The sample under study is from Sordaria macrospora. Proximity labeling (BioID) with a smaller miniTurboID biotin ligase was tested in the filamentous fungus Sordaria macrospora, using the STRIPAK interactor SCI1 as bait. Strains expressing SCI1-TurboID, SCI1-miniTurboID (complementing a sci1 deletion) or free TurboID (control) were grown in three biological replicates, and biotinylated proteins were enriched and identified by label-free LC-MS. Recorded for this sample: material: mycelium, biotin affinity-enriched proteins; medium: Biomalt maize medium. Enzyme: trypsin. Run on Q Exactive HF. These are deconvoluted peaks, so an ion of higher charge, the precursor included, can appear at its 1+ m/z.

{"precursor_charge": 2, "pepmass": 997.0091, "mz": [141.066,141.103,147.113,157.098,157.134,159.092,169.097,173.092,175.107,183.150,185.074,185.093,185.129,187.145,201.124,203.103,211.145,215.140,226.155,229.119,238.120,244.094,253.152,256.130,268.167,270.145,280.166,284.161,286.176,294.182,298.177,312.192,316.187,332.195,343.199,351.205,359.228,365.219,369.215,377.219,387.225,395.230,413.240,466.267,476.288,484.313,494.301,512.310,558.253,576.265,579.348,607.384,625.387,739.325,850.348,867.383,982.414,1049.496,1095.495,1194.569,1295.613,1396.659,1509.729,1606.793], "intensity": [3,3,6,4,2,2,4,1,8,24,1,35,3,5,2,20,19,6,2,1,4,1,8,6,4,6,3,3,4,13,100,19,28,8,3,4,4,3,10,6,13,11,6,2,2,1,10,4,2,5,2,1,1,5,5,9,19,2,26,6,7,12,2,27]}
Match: TTLAPLTTVIDQYS[Formyl]EGQK
Est. probability: 90%
Modifications: formylation on S14 | Calculated monoisotopic mass: 1992.0052 Da | Precursor error: -0.8 ppm | Bond coverage: 14 of 17 | Precursor neutral mass: 1992.004 Da
What each peak is: int AP-CO at 141.103, y1 at 147.113, int LA-CO at 157.134, int AP at 169.097, a2 at 175.107, int PL-CO at 183.150, b2-H2O at 185.093, int LA at 185.129, int TL-CO at 187.145, int TV at 201.124, b2 at 203.103, int PL at 211.145, int TL at 215.140, int ID at 229.119, int DQ at 244.094, int TLA-H2O at 268.167, int TLA at 286.176, int PLT-H2O at 294.182, b3-H2O at 298.177, int PLT at 312.192, b3 at 316.187, y3 at 332.195, a4 at 359.228, b4-H2O at 369.215, b4 at 387.225, int PLTT at 413.240, b5-H2O at 466.267, int PLTTV at 512.310, y5-H2O at 558.253, y5 at 576.265, b6-H2O at 579.348, y6 at 739.325, y7-NH3 at 850.348, y7 at 867.383, y8 at 982.414, y9 at 1095.495, y10 at 1194.569, y11 at 1295.613, y12 at 1396.659, y13 at 1509.729, y14 at 1606.793